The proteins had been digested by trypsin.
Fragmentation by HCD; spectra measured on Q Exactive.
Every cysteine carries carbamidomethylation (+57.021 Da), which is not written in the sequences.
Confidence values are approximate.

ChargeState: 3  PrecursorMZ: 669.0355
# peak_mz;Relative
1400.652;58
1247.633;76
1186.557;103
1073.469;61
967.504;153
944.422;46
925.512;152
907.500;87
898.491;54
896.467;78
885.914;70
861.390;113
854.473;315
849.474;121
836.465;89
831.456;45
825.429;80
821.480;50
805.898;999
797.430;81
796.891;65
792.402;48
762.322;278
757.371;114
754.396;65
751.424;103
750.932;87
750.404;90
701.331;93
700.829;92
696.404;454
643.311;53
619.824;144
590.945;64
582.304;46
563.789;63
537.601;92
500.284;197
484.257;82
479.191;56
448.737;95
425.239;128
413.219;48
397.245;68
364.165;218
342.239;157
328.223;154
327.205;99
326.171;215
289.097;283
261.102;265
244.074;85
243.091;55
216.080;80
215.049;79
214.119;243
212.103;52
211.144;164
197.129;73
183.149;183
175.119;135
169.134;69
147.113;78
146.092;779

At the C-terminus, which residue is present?
Arginine, symbol R.

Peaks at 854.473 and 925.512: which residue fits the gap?
Observed difference: 71.039. Matching residue: alanine (A). Residue mass: 71.037.

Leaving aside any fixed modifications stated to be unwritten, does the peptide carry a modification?
Nope.

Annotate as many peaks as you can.
175.119 → y1 +R
500.284 → y4 +PID
696.404 → y6 +PV
854.473 → y8 +GT
925.512 → y9 +A
214.119 → b2 +VN
327.205 → b3 +I
754.396 → b7
825.429 → b8 +A
896.467 → b9 +A
967.504 → b10 +A
836.465 → y8-H2O
907.500 → y9-H2O
750.932 → y16-H2O 2+
751.424 → y16-NH3 2+
797.430 → a8
326.171 → internal PID
425.239 → internal VPID
484.257 → internal ICPL

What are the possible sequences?
1. VNICPLGAAALAGTPVPIDR (99%)

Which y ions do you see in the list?
y1, y4, y6, y8 and y9.